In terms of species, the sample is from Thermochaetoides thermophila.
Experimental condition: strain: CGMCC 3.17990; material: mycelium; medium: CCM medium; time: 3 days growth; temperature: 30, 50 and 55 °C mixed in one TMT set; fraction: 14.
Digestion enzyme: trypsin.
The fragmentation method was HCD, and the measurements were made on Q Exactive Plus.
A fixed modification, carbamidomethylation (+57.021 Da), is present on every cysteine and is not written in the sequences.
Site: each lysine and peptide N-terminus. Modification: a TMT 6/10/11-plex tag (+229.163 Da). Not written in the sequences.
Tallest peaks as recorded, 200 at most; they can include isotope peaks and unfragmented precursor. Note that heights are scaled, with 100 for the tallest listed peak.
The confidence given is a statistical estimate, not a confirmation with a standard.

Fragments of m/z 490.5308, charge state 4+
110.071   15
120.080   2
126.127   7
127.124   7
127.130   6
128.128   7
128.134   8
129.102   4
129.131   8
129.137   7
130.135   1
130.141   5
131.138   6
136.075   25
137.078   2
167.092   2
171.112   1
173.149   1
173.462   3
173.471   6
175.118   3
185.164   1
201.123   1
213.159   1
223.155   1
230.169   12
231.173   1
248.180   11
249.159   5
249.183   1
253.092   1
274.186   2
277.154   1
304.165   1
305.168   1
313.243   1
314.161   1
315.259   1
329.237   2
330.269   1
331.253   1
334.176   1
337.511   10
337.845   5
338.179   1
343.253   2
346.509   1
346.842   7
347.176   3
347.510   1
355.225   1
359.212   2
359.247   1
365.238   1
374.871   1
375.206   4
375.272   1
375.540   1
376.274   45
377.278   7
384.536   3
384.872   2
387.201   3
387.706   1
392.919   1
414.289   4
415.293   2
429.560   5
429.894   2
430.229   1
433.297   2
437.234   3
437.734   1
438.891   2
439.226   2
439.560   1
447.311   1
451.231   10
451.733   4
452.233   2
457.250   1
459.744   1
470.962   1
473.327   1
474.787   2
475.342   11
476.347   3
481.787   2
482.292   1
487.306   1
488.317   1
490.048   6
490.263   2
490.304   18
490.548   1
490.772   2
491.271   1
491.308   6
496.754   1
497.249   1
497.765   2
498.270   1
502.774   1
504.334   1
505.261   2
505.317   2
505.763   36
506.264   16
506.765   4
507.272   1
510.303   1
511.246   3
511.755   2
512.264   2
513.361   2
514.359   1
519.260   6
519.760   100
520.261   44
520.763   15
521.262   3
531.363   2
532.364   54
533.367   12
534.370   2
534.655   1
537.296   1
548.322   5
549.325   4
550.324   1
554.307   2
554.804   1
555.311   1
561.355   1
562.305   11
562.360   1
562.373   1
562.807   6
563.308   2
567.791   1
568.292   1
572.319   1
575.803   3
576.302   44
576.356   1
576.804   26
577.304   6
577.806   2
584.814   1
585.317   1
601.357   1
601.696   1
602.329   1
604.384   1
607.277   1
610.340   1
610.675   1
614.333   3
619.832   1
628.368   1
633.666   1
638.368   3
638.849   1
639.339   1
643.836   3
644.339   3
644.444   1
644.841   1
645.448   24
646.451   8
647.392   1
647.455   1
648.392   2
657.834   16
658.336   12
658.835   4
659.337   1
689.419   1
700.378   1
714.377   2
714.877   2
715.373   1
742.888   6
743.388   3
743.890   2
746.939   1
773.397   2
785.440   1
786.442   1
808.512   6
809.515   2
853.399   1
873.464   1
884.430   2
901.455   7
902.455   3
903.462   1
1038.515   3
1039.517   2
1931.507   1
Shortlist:
#1 EREEQHLYLGVK | very high, 99%
Calculated monoisotopic mass: 1958.0991 Da | Cleavages seen: 9 of 11 | Taxon: Chaetomium thermophilum | Stretches of unproven order: R2-E4
Assigned peaks: y1+ 376.274, y2+ 475.342, y3+ 532.364, y4+ 645.448, y5+ 808.512, b1+ 359.212, b4+ 773.397, b4++ 387.201, b5+ 901.455, b5++ 451.231, b6+ 1038.515, b6++ 519.760, b6+++ 346.842, b7++ 576.302, b7+++ 384.536, b8++ 657.834, b8+++ 438.891, b9++ 714.377, b10++ 742.888, y1-NH3+ 359.247, b5-NH3+ 884.430, b6-NH3++ 511.246, b7-NH3++ 567.791, a5+ 873.464, internal-LG 171.112, internal-LY-CO 249.159, internal-LY 277.154, internal-YLG 334.176, Imm-H 110.071, Imm-Y 136.075, intact tag 230.169, tag reporter 126.127, tag reporter 127.124, tag reporter 127.130, tag reporter 128.128, tag reporter 128.134, tag reporter 129.131, tag reporter 129.137, tag reporter 130.135, tag reporter 130.141, tag reporter 131.138, Imm-Y 13C 137.078, intact tag 13C 231.173, b6+++ 13C 347.176, b6+++ 13C2 347.510, y1+ 13C 377.278, b7+++ 13C 384.872, b4++ 13C 387.706, b8+++ 13C 439.226, b8+++ 13C2 439.560, b5++ 13C 451.733, b5++ 13C2 452.233, y2+ 13C 476.347, b6++ 13C 520.261, b6++ 13C2 520.763, b6++ 13C3 521.262, y3+ 13C 533.367, y3+ 13C2 534.370, b7-NH3++ 13C 568.292, b7++ 13C 576.804, b7++ 13C2 577.304, b7++ 13C3 577.806, y4+ 13C 646.451, y4+ 13C2 647.455, b8++ 13C 658.336, b8++ 13C2 658.835, b8++ 13C3 659.337, b9++ 13C 714.877, b9++ 13C2 715.373, b10++ 13C 743.388, b10++ 13C2 743.890, y5+ 13C 809.515, b5+ 13C 902.455, b5+ 13C2 903.462, b6+ 13C 1039.517